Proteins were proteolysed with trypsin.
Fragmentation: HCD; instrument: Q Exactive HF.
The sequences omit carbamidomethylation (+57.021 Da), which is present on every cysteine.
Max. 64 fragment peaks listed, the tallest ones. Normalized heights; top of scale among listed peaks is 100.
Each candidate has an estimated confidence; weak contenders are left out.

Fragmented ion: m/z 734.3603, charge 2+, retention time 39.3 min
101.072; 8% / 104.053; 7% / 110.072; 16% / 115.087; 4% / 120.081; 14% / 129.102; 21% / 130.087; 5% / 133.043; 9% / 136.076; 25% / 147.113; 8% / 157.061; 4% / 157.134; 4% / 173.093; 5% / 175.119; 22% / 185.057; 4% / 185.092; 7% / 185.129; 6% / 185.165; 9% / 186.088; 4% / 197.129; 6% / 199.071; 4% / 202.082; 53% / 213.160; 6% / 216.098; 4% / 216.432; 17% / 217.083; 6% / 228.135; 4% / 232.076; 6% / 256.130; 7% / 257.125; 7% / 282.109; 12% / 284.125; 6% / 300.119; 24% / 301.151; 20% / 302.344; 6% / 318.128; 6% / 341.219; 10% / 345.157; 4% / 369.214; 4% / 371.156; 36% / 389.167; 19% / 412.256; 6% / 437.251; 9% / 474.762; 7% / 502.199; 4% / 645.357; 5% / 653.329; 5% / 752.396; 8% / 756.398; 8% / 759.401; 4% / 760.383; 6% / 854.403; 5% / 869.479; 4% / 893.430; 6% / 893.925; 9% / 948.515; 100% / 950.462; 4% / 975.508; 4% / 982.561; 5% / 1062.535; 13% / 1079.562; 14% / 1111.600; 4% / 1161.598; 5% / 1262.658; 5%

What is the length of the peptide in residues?
It has 13 residues.

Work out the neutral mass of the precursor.
It is 1466.706 Da, since (m/z − 1.00728) × 2 gives that value.

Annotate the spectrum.
imm. M 104.053, imm. Y 136.076, int TA 173.093, y1 175.119, int PV 197.129, b2-H2O 199.071, b2 217.083, b3-H2O 300.119, b3 318.128, b4-H2O 371.156, b4 389.167, y3 437.251, y8 2+ 474.762, b5-H2O 502.199, y5 653.329, y6 752.396, y8 948.515, y9-NH3 1062.535, y9 1079.562

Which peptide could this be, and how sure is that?
- DTTAMPVVTDYVR (confident, 99%)

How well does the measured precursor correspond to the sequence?
Calculated m/z: 734.3610; error: -1.0 ppm.